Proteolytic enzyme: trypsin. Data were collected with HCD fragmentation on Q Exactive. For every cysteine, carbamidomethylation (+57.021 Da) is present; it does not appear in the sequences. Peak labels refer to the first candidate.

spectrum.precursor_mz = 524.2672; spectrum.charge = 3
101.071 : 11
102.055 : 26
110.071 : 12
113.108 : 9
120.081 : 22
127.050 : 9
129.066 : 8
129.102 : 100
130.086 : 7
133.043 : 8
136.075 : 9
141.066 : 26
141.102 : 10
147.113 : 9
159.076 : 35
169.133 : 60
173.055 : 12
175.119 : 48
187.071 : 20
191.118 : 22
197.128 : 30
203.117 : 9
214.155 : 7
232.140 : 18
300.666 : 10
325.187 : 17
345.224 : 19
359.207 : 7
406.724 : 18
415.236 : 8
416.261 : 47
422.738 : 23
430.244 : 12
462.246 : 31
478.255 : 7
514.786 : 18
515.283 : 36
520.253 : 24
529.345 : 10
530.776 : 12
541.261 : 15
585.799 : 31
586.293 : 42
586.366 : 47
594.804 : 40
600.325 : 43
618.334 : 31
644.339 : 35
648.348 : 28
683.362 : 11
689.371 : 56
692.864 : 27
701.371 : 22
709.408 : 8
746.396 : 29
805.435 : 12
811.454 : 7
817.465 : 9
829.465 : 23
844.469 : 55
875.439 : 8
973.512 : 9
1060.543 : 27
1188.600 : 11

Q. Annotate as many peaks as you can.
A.
m/z 844.469: y7
m/z 175.119: y1
m/z 586.293: y10-NH3++
m/z 594.804: y10++
m/z 159.076: a2
m/z 644.339: y11++
m/z 585.799: y10-H2O++
m/z 462.246: y12+++
m/z 648.348: y5
m/z 1060.543: y9
m/z 692.864: y12++
m/z 102.055: E immonium
m/z 520.253: y4
m/z 422.738: y7++
m/z 187.071: b2
m/z 325.187: int(PVQ)
m/z 541.261: int(PVQSE)
m/z 530.776: y9++
m/z 1188.600: y10
m/z 101.071: Q immonium
m/z 973.512: y8
m/z 478.255: y8-H2O++

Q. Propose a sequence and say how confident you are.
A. GEPVQSEPVKMVDR
Confidence in the match: 99%